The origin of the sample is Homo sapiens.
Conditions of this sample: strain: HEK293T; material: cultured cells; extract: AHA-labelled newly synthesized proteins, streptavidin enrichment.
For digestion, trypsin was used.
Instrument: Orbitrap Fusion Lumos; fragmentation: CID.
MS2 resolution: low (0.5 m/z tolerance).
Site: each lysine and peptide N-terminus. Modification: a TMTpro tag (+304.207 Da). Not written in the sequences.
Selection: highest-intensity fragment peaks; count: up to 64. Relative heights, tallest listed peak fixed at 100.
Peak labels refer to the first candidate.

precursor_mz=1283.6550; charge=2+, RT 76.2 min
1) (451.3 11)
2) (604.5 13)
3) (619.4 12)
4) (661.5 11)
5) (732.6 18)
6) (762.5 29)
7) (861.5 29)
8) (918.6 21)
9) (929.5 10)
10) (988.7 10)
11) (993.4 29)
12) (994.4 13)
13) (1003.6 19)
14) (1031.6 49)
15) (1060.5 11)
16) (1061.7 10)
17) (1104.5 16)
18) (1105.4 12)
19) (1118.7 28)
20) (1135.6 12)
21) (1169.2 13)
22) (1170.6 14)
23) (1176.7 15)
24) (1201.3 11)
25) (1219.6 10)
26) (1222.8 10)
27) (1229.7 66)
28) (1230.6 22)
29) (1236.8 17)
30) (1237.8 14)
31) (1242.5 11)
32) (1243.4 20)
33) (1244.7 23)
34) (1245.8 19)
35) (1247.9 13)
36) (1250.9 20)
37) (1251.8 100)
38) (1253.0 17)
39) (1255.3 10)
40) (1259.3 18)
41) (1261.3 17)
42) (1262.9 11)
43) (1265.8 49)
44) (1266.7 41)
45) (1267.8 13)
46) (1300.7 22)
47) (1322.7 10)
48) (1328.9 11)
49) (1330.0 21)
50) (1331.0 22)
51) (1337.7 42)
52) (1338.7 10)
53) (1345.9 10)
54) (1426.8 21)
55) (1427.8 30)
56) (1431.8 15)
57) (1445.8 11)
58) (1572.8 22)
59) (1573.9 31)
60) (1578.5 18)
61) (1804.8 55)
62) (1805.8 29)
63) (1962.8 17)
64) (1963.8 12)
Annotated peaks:
451.3 → y(1) +K
1003.6 → y(5)
1229.7 → y(7) +PE
1300.7 → y(8) +A
1431.8 → y(9) +M
1804.8 → y(12) +PEF
1962.8 → y(14) +GT
604.5 → b(3) +SVI
661.5 → b(4) +G
762.5 → b(5) +T
1135.6 → b(8) +PEF
1337.7 → b(10) +MA
1230.6 → y(7)+i
1338.7 → b(10)+i
1805.8 → y(12)+i
1963.8 → y(14)+i
Proposed peptide: SVIGTPEFMAPEMYEEK 99%
Formula: C103[13C]14H182N20[15N]4O35S2 | Precursor mass error: -1.5 ppm | Matched intensity: 29% | Bonds covered: 8 of 16 | Precursor neutral mass: 2565.295 Da | Order not fixed by the main ion series: S1-I3, P6-F8, P11-E12, M13-E16